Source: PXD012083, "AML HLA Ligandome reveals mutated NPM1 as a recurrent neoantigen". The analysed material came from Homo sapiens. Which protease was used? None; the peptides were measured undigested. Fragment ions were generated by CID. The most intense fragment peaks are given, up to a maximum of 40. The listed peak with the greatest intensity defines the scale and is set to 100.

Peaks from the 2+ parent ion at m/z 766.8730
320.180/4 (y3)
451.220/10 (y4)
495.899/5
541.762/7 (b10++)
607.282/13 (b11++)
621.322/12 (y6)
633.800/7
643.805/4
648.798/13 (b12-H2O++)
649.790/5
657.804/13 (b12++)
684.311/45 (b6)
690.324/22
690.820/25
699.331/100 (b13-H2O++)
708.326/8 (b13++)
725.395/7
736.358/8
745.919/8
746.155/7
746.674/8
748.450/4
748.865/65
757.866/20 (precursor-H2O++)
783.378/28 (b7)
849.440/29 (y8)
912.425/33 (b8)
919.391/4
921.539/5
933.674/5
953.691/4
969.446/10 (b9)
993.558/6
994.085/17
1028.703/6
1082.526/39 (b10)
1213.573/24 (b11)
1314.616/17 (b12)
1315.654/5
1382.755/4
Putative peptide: HDNFGIVEGLMTTV (near certain)
Theoretical neutral mass: 1531.7341 Da
Error: -1.7 ppm
Share of listed intensity explained: 65%
Bonds covered: 8 of 13
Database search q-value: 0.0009
Protein match: Glyceraldehyde-3-phosphate dehydrogenase (GAPDH, P04406)
Protein's organism: Homo sapiens
Residues whose order the peaks leave open: H1-I6